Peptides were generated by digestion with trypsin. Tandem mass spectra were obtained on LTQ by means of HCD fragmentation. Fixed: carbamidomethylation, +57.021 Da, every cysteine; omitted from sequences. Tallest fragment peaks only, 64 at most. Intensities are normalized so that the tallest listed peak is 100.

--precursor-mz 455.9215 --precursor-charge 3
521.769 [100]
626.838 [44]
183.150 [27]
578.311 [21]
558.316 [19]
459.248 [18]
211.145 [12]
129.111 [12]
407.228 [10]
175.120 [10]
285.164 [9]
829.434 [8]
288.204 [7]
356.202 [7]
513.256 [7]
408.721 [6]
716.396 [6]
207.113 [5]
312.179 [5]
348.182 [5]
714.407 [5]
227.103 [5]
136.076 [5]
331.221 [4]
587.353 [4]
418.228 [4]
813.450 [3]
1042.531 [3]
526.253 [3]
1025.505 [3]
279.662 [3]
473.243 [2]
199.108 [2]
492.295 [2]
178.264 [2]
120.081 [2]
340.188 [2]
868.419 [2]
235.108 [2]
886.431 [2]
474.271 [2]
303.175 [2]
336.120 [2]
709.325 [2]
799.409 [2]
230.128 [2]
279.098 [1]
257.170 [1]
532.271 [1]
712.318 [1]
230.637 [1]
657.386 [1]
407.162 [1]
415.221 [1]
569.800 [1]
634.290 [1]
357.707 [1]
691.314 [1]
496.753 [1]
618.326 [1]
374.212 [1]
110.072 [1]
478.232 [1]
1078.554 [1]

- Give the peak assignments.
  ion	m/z
y_1 +R	175.12
y_2 +R	331.22
y_3^2+ +E	230.64
y_6^2+ +LNE	408.72
y_7^2+ +E	473.24
y_8 +P	1042.53
y_8^2+	521.77
y_8^3+	348.18
y_9^2+ +L	578.31
y_10^2+ +P	626.84
y_10^3+	418.23
b_2 +IP	211.15
y_6-17	799.41
y_8-17	1025.51
y_8-17^2+	513.26
y_9-17^2+	569.80
y_10-17^2+	618.33
a_2	183.15
internal PE-28	199.11
internal PE	227.10
internal LPE	340.19
internal PELNEE	712.32

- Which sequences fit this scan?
  IPLPELNEERR (99%)